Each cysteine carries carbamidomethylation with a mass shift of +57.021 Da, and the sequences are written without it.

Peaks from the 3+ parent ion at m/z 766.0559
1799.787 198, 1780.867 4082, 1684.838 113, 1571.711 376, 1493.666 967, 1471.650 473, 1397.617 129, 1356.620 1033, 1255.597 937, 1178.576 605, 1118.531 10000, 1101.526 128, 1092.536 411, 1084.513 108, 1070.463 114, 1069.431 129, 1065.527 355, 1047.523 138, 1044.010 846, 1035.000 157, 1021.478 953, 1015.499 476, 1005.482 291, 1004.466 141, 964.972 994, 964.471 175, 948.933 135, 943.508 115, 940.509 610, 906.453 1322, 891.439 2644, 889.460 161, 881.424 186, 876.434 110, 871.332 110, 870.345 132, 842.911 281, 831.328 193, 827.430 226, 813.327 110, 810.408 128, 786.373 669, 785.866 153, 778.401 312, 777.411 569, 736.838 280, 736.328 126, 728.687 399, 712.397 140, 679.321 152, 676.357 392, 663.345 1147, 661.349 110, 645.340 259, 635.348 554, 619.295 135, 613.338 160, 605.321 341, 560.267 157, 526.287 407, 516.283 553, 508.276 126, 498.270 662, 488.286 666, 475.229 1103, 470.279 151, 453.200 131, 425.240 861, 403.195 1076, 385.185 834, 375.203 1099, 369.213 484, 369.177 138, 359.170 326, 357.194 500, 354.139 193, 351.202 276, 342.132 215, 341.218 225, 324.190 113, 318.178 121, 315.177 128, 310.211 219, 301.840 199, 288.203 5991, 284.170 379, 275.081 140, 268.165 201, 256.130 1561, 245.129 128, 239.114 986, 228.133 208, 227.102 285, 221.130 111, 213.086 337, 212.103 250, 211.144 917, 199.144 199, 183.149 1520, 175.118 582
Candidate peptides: {"LPGTFPIVDTHPDETATTDLR": "99%"}
Chemical formula: C101H158N26O35
Share of listed intensity explained: 67%
Bond coverage: 17 of 20
Species: Sordaria macrospora
Peak annotations:
mz,ion
175.118,y1
183.149,a2
211.144,b2
213.086,internal PD
239.114,internal TH
245.129,internal FP
256.130,internal PGT
268.165,b3
288.203,y2
310.211,internal PIV
341.218,a4
342.132,internal PDE
351.202,b4-H2O
354.139,internal DTH
369.213,b4
403.195,internal PGTF
425.240,internal PIVD
488.286,a5
498.270,b5-H2O
516.283,b5
526.287,internal PIVDT
605.321,y5
613.338,b6
619.295,y11-H2O(2+)
663.345,internal PIVDTH
676.357,y6
736.328,y13(2+)
777.411,y7
785.866,y14(2+)
906.453,y8
940.509,b9
964.471,y17(2+)
1004.466,y9-NH3
1021.478,y9
1035.000,y19-NH3(2+)
1118.531,y10
1255.597,y11
1356.620,y12
1471.650,y13
1780.867,y16

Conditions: The sample was prepared from Sordaria macrospora. Recorded for this sample: strain: R19027 (wild type); genotype: wild type; genome: PRJNA391581; material: mycelium; time: 7 days; medium: BMM liquid medium; method: trypsin digestion, pH 8. For digestion, trypsin was used.